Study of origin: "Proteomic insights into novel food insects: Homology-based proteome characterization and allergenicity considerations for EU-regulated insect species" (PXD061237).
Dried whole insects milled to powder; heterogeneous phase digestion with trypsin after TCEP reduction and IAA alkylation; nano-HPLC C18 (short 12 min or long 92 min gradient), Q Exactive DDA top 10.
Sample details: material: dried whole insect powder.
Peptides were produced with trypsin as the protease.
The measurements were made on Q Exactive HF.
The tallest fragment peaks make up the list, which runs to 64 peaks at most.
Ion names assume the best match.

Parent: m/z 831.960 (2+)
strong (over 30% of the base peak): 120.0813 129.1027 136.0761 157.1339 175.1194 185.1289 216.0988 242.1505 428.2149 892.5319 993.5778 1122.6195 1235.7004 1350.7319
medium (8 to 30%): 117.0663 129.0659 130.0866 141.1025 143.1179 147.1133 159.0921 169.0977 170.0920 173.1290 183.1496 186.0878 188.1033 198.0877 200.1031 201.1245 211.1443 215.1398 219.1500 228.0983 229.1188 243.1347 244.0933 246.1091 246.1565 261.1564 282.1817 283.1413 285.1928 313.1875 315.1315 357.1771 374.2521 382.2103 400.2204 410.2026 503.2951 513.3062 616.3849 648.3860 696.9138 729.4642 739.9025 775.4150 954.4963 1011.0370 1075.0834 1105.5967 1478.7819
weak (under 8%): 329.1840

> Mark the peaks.
175.12 [y1 +R], 246.16 [y2 +A], 374.25 [y3 +K], 503.30 [y4 +E], 616.38 [y5 +L], 729.46 [y6 +L], 892.53 [y7 +Y], 993.58 [y8 +T], 1122.62 [y9 +E], 1235.70 [y10 +I], 1350.73 [y11 +D], 1478.78 [y13 +GA], 739.90 [y13²⁺], 775.42 [y14²⁺ +A], 185.13 [b2 +LA], 242.15 [b3 +G], 313.19 [b4 +A], 428.21 [b5 +D], 1105.60 [y9-NH3], 410.20 [b5-H2O], 157.13 [a2], 285.19 [a4], 400.22 [a5], 129.07 [int. AG], 200.10 [int. AGA], 201.12 [int. DI-CO], 215.14 [int. IE-CO], 229.12 [int. DI], 243.13 [int. IE], 244.09 [int. GAD], 315.13 [int. AGAD], 329.18 [int. EKA], 357.18 [int. GADI], 136.08 [immonium Y]

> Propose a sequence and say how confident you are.
LAGADIETYLLEKAR
Match confidence: confident

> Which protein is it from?
Myosin heavy chain, muscle (GEV33_005107, A0A8J6HQ90, Tenebrio molitor), residues 341 to 355; the same sequence is also encoded elsewhere (other genes: 2).

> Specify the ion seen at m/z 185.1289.
m/z 185.1289 = b2; the first 2 residues (LA), charge 1+.

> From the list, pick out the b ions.
b2, b3, b4 and b5.